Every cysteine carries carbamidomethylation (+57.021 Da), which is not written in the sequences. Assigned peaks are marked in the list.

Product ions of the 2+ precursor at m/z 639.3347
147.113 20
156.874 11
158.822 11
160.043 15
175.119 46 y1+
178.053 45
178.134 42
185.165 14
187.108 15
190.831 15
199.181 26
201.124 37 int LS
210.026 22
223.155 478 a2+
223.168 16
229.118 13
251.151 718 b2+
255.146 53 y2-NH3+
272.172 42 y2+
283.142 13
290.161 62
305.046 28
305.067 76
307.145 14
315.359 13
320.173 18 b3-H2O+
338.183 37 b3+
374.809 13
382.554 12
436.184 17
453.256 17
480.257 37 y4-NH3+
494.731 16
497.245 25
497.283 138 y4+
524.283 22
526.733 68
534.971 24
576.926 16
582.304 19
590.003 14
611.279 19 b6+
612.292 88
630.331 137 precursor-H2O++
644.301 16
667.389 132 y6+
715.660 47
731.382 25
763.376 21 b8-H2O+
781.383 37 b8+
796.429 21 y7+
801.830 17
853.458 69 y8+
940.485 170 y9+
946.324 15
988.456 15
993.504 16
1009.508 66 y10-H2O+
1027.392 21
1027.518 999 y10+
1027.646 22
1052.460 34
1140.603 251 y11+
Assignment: HLSSGEGLPQPR (near certain)
PTMs: none | Chemical formula: C54H88N18O18 | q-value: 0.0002 | Stretches of unproven order: G7-L8, P9-Q10

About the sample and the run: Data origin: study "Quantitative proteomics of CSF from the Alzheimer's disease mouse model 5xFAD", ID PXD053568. Species sampled: Mus musculus. Conditions of this sample: material: cerebrospinal fluid. The enzyme used for digestion was trypsin. Data were collected with HCD fragmentation on Q Exactive HF.